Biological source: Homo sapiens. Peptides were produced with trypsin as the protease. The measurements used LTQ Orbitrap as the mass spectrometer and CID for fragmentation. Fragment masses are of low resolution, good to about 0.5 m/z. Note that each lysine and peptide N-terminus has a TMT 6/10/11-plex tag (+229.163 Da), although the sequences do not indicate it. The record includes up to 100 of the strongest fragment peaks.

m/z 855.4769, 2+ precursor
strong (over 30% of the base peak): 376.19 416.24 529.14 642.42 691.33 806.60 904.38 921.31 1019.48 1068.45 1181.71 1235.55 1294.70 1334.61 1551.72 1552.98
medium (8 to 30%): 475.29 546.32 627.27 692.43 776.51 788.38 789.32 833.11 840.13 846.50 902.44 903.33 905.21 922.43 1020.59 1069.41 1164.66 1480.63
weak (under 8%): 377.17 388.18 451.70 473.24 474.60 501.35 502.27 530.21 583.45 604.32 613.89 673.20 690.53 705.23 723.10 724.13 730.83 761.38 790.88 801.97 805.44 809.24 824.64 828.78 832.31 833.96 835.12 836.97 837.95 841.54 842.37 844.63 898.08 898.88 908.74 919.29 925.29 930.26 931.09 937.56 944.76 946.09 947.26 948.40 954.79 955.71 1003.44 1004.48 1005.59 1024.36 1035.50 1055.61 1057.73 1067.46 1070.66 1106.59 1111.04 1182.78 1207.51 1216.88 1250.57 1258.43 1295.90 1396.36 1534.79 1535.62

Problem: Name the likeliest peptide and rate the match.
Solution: WLLFDDSEVK
Probability: 0.99

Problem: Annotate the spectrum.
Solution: y1 376.19, y1+i 377.17, a1 388.18, b1 416.24, y2 475.29, a2 501.35, b2 529.14, b2+i 530.21, y3 604.32, b3 642.42, y4 691.33, y4+i 692.43, a4 761.38, y5-18 788.38, b4 or y5-17 789.32, y5 806.60, precursor-18^2 846.50, b5 904.38, b5+i 905.21, y6 921.31, y6+i 922.43, b6 1019.48, b6+i 1020.59, y7 1068.45, y7+i 1069.41, b7 1106.59, y8-17 1164.66, y8 1181.71, y8+i 1182.78, b8 1235.55, y9 1294.70, b9 1334.61

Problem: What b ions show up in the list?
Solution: b1, b2, b3, b5, b6, b7, b8 and b9.

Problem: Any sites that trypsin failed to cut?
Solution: None.

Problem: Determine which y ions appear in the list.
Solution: y1, y2, y3, y4, y5, y6, y7, y8 and y9.

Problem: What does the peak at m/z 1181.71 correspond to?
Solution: The signal at m/z 1181.71 is annotated y8: the last 8 residues (LFDDSEVK), charge 1+.